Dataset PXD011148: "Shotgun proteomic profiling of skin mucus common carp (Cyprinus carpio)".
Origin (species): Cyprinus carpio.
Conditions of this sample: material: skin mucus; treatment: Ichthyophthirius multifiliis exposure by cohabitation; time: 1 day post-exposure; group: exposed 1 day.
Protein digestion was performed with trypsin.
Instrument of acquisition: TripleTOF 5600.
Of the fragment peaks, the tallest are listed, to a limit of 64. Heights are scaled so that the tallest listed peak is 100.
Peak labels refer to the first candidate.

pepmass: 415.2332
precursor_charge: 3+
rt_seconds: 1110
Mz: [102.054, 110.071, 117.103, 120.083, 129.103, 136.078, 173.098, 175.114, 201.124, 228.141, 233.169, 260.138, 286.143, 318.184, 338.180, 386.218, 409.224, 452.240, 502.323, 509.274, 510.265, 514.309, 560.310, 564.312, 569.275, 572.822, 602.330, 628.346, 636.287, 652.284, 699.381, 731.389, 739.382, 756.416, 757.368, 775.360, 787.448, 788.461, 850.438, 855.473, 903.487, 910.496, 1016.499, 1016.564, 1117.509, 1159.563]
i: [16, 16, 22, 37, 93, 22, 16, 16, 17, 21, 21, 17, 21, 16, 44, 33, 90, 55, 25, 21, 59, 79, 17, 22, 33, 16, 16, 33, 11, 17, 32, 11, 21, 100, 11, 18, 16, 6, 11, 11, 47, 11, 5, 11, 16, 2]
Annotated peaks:
- y4, 514.309
- y5, 628.346
- y6, 699.381
- y7, 756.416
- y8, 903.487
- y8++, 452.240
- y9, 1016.564
- y10++, 572.822
- y1-H2O, 129.103
- y7-NH3, 739.382
- y10-NH3++, 564.312
- parent-H2O+++, 409.224
- int LFG, 318.184
- Imm-F, 120.083
Top candidate: VQLFGANPNRK (high, 99%)
Modified residues: none | Formula: C55H90N18O15 | Theoretical neutral mass: 1242.6833 Da | Matched intensity: 52% | Protein: V-type proton ATPase subunit E 1-like (LOC109064546, A0A8C2G345) | Protein positions: 213-223 | Measured neutral mass: 1242.678 Da | Stretches of unproven order: P8-K11